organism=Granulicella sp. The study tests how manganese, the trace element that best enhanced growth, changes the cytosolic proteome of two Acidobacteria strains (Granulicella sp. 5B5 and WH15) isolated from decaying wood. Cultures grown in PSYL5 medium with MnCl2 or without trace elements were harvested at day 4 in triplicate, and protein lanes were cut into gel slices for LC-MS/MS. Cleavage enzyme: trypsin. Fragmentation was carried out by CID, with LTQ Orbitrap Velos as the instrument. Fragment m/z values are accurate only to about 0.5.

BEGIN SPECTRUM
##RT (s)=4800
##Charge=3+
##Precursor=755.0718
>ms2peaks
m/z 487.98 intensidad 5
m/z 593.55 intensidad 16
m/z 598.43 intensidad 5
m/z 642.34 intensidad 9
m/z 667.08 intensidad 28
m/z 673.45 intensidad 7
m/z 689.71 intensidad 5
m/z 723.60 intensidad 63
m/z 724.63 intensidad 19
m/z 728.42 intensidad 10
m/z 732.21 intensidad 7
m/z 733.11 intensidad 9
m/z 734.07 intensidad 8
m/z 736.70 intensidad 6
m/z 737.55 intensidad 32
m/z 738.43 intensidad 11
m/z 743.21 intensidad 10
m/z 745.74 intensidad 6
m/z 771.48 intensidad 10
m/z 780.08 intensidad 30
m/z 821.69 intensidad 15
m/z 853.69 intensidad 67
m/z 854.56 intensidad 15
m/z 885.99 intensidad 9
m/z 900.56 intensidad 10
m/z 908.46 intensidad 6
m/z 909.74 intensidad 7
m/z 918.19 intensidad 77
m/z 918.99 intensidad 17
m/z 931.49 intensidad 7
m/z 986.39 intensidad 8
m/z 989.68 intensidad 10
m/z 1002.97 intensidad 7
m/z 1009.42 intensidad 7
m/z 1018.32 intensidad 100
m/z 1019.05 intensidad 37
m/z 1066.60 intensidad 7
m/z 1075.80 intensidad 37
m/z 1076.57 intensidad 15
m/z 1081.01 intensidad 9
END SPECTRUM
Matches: {"LDGE[+14.0157]EFLIM[+15.9949]REEEVLGILK": 0.75, "LDGEE[+14.0157]FLIM[+15.9949]REEEVLGILK": 0.10, "anything else": 0.15}
Ions assigned (top candidate):
593.55	y10 2+
642.34	y6
667.08	y11 2+
723.60	y12 2+
771.48	y7
780.08	y13 2+
853.69	y14 2+
900.56	y8
908.46	b15-H2O 2+
918.19	y15 2+
931.49	b8
989.68	y16 2+
1018.32	y17 2+
1066.60	y18-H2O 2+
1075.80	y18 2+